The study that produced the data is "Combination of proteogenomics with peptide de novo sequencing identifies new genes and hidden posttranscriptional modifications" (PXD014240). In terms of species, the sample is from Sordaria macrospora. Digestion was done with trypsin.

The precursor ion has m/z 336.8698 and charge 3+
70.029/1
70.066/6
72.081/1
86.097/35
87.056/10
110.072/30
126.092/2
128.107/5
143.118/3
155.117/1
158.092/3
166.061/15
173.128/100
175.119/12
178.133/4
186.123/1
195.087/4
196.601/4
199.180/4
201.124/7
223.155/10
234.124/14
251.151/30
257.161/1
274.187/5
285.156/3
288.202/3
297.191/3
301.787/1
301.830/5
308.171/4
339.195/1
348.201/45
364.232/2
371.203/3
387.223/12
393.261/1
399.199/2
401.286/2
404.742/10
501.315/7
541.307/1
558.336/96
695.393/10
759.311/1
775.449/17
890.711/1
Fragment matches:
72.081  Imm-V
86.097  Imm-L/I
87.056  Imm-N
110.072  Imm-H
158.092  y1-NH3
173.128  a2
175.119  y1
195.087  int(HG)
201.124  b2
223.155  int(LH-CO)
251.151  int(LH)
257.161  y2-NH3
274.187  y2
285.156  int(GIN)
308.171  int(LHG)
348.201  y6++
364.232  int(LLH)
371.203  y3-NH3
404.742  y7++
501.315  y4
541.307  y5-NH3
558.336  y5
695.393  y6
First choice: SLLHGINVR (confidence 0.99)
Elemental formula: C44H77N15O12; Calculated mass: 1007.5876 Da; Share of listed intensity explained: 80%; Cleavages seen: 6 of 8; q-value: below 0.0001; Protein match: ER membrane protein complex subunit 3 (SMACR_00242, A0A8S9A820); Species: Sordaria macrospora; Stretches of unproven order: S1-L2, I6-N7